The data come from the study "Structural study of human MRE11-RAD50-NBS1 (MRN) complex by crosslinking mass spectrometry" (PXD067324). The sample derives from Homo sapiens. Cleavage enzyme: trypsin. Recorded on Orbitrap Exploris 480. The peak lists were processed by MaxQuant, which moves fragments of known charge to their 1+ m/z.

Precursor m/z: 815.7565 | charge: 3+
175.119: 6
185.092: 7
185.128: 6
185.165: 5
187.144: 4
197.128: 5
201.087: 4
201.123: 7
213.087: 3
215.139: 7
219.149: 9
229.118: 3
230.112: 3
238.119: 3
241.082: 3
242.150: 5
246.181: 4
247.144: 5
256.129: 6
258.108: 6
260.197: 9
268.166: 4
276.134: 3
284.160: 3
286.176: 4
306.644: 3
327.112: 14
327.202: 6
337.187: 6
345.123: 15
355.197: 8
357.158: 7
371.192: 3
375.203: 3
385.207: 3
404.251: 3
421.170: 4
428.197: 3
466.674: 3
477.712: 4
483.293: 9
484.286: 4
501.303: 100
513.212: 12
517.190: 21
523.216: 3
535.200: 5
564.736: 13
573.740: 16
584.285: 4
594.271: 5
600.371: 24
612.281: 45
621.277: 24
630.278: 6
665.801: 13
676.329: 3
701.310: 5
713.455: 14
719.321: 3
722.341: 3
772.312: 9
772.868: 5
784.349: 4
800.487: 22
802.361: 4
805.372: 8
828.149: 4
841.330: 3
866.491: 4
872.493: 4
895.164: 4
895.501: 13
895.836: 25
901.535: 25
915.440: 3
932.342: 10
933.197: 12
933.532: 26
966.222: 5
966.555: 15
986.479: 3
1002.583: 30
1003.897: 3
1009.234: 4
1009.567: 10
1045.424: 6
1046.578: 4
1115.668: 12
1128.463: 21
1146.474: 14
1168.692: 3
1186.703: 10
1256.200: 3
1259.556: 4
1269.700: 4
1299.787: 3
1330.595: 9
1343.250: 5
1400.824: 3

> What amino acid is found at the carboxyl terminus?
Lysine, i.e. K.

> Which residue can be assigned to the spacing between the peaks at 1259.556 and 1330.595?
The observed gap, 71.039, agrees with the residue mass of alanine (A), 71.037.

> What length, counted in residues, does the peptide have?
23 residues long.

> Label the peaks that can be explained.
246.181 (y2), 404.251 (y4), 501.303 (y5), 600.371 (y6), 713.455 (y7), 800.487 (y8), 901.535 (y9), 1002.583 (y10), 1115.668 (y11), 1186.703 (y12), 1299.787 (y13), 1400.824 (y14), 185.092 (b2), 345.123 (b3), 513.212 (b5), 612.281 (b6), 772.312 (b7), 932.342 (b8), 1045.424 (b9), 1146.474 (b10), 1259.556 (b11), 1330.595 (b12), 483.293 (y5-H2O), 242.150 (y5-H2O 2+), 1168.692 (y12-H2O), 327.112 (b3-H2O), 594.271 (b6-H2O), 1128.463 (b10-H2O), 584.285 (a6), 185.128 (internal LA), 187.144 (internal LT-CO), 197.128 (internal VP), 201.123 (internal SI), 215.139 (internal LT), 238.119 (internal PGT-H2O), 256.129 (internal PGT), 268.166 (internal PAV), 286.176 (internal TLA), 355.197 (internal VPGT), 428.197 (internal C(cam)PAV), 535.200 (internal C(cam)C(cam)LT), 701.310 (internal PAVC(cam)C(cam)L)

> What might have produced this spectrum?
PSC(cam)PAVC(cam)C(cam)LTLALTTSIVPGTVK (prob. 99%)

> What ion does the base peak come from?
m/z 501.303 is due to y5, that is, the last 5 residues (PGTVK), charge 1+.

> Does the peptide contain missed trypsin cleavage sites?
Zero missed sites.

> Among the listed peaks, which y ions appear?
y2, y4, y5, y6, y7, y8, y9, y10, y11, y12, y13 and y14.